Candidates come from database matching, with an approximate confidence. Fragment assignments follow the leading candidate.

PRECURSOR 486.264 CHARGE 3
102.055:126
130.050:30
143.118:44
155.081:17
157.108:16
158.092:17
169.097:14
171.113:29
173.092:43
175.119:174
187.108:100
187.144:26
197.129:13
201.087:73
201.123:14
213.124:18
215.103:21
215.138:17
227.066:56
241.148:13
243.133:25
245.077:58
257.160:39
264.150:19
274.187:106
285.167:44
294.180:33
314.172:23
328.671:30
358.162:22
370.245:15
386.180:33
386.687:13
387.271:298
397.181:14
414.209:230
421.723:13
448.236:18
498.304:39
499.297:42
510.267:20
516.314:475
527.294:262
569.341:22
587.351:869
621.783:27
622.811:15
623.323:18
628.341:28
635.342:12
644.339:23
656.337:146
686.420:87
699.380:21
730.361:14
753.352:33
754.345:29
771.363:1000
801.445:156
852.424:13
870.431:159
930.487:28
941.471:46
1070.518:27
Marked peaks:
m/z 175.119: y1 +R
m/z 274.187: y2 +V
m/z 387.271: y3 +L
m/z 516.314: y4 +E
m/z 587.351: y5 +A
m/z 294.180: y5++
m/z 686.420: y6 +V
m/z 801.445: y7 +D
m/z 930.487: y8 +E
m/z 285.167: b2 +RQ
m/z 414.209: b3 +E
m/z 527.294: b4 +L
m/z 264.150: b4++
m/z 656.337: b5 +E
m/z 328.671: b5++
m/z 771.363: b6 +D
m/z 870.431: b7 +V
m/z 941.471: b8 +A
m/z 1070.518: b9 +E
m/z 157.108: y1-H2O
m/z 158.092: y1-NH3
m/z 257.160: y2-NH3
m/z 370.245: y3-NH3
m/z 498.304: y4-H2O
m/z 569.341: y5-H2O
m/z 397.181: b3-NH3
m/z 510.267: b4-NH3
m/z 753.352: b6-H2O
m/z 852.424: b7-H2O
m/z 499.297: a4
m/z 628.341: a5
m/z 143.118: internal VA-CO
m/z 171.113: internal VA
m/z 173.092: internal AE-CO
m/z 187.108: internal DV-CO
m/z 201.087: internal AE
m/z 215.103: internal DV
m/z 215.138: internal EL-CO
m/z 227.066: internal ED-H2O
m/z 243.133: internal EL
m/z 245.077: internal ED
m/z 314.172: internal AEL
m/z 358.162: internal LED
m/z 102.055: imm(E)
Matches:
1. RQELEDVAELVR (confidence 0.99)
Elemental formula: C61H105N19O22
Theoretical neutral mass: 1455.7682 Da
Explained intensity: 93%

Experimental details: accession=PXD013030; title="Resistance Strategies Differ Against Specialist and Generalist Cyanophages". Sample conditions: organism: Synechococcus; treatment: cyanophage infection. Enzyme used for proteolysis: trypsin. Peptides were fragmented with HCD and the spectra were recorded on Q Exactive.